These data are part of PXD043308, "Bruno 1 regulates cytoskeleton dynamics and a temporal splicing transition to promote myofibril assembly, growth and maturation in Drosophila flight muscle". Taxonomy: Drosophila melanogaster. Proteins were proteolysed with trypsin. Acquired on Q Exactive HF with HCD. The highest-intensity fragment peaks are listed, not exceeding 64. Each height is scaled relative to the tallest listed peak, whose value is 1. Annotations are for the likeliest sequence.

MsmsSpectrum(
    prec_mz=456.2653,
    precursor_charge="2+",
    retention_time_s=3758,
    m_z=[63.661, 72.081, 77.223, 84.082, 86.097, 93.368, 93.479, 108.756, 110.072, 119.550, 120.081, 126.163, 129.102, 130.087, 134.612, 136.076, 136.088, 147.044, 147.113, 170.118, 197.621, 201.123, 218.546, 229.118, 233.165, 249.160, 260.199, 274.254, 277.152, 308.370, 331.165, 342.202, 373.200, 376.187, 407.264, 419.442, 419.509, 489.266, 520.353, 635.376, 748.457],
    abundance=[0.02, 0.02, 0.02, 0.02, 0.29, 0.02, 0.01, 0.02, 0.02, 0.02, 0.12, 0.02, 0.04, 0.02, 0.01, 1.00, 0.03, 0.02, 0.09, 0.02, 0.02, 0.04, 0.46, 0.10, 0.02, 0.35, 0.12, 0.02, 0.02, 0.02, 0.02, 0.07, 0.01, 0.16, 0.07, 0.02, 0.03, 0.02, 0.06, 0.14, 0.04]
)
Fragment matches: 147.113 is y1; 260.199 is y2; 407.264 is y3; 520.353 is y4; 635.376 is y5; 748.457 is y6; 277.152 is b2; 129.102 is y1-18; 130.087 is y1-17; 249.160 is a2; 201.123 is internal LD-28; 229.118 is internal LD; 342.202 is internal LDL; 376.187 is internal DLF; 489.266 is internal LDLF; 84.082 is immonium K-17; 86.097 is immonium L/I; 120.081 is immonium F; 136.076 is immonium Y
Putative peptide: YLDLFIK
Conf.: firm, 99%
Formula: C46H70N8O11 | Error: -0.4 ppm | Residues whose order the peaks leave open: none